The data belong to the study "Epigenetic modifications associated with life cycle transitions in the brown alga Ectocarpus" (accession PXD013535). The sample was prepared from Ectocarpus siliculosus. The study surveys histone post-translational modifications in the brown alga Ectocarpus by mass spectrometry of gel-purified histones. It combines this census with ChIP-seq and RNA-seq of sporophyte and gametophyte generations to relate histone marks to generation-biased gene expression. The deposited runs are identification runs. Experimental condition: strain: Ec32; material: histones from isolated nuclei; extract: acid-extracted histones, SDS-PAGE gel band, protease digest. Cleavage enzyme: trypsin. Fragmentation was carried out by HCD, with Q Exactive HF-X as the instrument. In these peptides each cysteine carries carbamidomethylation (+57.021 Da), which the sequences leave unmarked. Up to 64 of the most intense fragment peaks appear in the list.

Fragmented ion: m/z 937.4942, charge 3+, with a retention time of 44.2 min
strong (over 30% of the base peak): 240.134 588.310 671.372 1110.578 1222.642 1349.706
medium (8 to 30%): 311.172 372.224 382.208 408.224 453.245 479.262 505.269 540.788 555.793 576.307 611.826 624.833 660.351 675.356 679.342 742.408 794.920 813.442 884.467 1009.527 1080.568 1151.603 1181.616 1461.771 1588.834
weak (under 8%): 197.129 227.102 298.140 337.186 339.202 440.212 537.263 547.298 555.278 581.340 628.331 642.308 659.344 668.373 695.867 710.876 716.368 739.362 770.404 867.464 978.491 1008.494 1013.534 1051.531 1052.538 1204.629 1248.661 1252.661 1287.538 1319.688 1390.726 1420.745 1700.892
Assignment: AAPVSESKPAAAAAPAAPAAPEAAAPTTPQK - very high
Molecular formula: C123H200N34O41
Theoretical neutral mass: 2809.4610 Da
Explained intensity: 86%
Bond coverage: 21 of 30
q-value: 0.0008
Taxon: Ectocarpus siliculosus
Specificity: one end was not made by the enzyme
Order not fixed by the main ion series: A1-P3, S5-E6, E22-A23, P26-T28, P29-K31
Labelled peaks: 1110.578 (y11), 1349.706 (y14), 240.134 (b3), 1222.642 (b14), 671.372 (y6), 675.356 (y14^2), 1080.568 (b12), 1461.771 (b17), 540.788 (b12^2), 372.224 (y3), 742.408 (y7), 479.262 (internal-PAAPAA), 311.172 (internal-PAAA), 555.793 (y11^2), 813.442 (y8), 1588.834 (y17), 611.826 (b14^2), 1151.603 (b13), 1181.616 (y12), 576.307 (b13^2), 1009.527 (b11), 505.269 (b11^2), 794.920 (y17^2), 660.351 (b15^2), 453.245 (internal-PAAAAA), 382.208 (internal-PAAAA), 408.224 (b5-H2O), 440.212 (internal-PEAAA), 1252.661 (y13), 628.331 (internal-PVSESK), 537.263 (b6-H2O), 298.140 (internal-APE), 1390.726 (b16), 1420.745 (y15), 1204.629 (b14-H2O), 1319.688 (b15), 770.404 (b8), 710.876 (y15^2), 867.464 (b9), 642.308 (b7), 695.867 (b16^2), 339.202 (b4), 1013.534 (y10), 1700.892 (b20), 227.102 (internal-PE), 197.129 (internal-PV), 555.278 (b6), 337.186 (internal-PAAP)